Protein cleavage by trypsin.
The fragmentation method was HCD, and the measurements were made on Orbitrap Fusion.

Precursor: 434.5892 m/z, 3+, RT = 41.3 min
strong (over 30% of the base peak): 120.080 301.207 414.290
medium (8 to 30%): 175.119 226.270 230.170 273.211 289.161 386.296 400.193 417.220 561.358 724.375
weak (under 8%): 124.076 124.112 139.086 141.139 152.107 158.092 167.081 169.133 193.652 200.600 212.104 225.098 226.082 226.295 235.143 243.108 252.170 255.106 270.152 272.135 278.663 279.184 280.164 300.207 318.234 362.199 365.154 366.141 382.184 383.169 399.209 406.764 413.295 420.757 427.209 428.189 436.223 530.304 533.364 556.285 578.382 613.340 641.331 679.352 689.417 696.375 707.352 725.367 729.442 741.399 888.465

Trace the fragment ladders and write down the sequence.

Neutral mass 1300.746 Da (precursor m/z 434.5892, 3+).

y-ion series, C-terminus onward, starting at 19.018 (water plus a proton):
y1 175.119: +156.101 = R
y2 289.161: +114.042 = N
y3 417.220: +128.059 = Q
y4 530.304: +113.084 = L/I
y5 613.340: +83.036 = T(-18.01)
y6 741.399: +128.059 = Q
y7 888.465: +147.066 = F
End of the y ladder to MH+: 413.29 = a gap (could be A + L/I, after taking off the terminal +229.16, in either order)

b ions read from the N-terminal end; the starting point is a proton (1.007):
b1 301.207: +300.200 = A with the terminal +229.16
b2 414.290: +113.083 = L/I
b3 561.358: +147.068 = F
b4 689.417: +128.059 = Q

Peptide matched to the spectrum: [TMT6plex]-AIFQT[Dehydrated]IQNR, computed mass 1300.745 Da. The ladders do not distinguish L from I.

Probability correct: 0.90
Assignments:
120.080: imm F
158.092: y1-NH3
175.119: y1
200.600: y3-NH3++
212.104: QT[Dehydrated] internal
230.170: whole tag
243.108: QN internal
272.135: y2-NH3
273.211: a1
289.161: y2
301.207: b1
362.199: y6-H2O++
386.296: a2
399.209: y3-H2O
400.193: y3-NH3
414.290: b2
417.220: y3
436.223: y7-NH3++
530.304: y4
533.364: a3
561.358: b3
613.340: y5
689.417: b4
724.375: y6-NH3
741.399: y6
888.465: y7